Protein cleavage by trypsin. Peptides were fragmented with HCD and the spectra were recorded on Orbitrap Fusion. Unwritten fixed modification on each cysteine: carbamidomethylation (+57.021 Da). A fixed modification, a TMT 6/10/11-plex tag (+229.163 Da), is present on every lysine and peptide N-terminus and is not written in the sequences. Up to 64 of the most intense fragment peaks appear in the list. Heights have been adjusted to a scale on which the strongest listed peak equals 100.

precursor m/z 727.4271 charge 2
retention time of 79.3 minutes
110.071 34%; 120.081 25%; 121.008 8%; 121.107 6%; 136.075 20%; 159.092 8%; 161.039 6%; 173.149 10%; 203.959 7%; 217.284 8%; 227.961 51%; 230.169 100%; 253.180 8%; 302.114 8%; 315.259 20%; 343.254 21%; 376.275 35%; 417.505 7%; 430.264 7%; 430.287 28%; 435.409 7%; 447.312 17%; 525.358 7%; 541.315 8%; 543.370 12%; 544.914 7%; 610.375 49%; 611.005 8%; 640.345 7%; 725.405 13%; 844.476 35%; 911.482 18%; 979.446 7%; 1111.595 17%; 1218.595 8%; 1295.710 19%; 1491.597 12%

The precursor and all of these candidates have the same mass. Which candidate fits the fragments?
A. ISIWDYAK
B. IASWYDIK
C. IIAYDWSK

It is A, ISIWDYAK. The b and y ion matches total 10 for A, 3 for B and 3 for C.

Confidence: 99%
Fragment assignments:
ion	m/z
intact tag	230.169
y3	610.375
y1	376.275
b5	844.476
b2	430.287
b1	343.254
a1	315.259
imm Y	136.075
y5	911.482
y2	447.312
y7	1111.595
y4	725.405
b3	543.370
imm W	159.092
int(WD)	302.114
b3-H2O	525.358